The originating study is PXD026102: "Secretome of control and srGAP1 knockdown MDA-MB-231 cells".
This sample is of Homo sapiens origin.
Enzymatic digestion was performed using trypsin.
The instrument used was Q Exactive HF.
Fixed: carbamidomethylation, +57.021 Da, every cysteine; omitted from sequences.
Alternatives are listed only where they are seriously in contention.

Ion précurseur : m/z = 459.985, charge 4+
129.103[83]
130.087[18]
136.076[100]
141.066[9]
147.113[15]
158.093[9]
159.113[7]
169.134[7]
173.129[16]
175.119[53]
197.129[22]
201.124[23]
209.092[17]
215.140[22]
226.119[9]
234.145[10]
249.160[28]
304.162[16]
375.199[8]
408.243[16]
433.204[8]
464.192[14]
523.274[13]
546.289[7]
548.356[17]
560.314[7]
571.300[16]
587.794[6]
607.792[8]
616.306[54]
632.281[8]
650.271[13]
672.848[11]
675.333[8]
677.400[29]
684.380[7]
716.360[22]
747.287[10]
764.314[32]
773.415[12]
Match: YLESLGEEQRKEAER
Confidence: very strong
Competing matches: -
Explained intensity: 47% | Bond coverage: 8 of 14 | Observed mass: 1835.911 Da | Order not shown by the fragments: Y1-E3, E8-E12
Interpreted peaks:
y1 175.119
y2 304.162
y3 375.199
y8(2+) 523.274
y9(2+) 587.794
y10(2+) 616.306
y11(2+) 672.848
y12(2+) 716.360
y1-NH3 158.093
y10-NH3(2+) 607.792
a2 249.160
SL-CO internal 173.129
SL internal 201.124
imm Y 136.076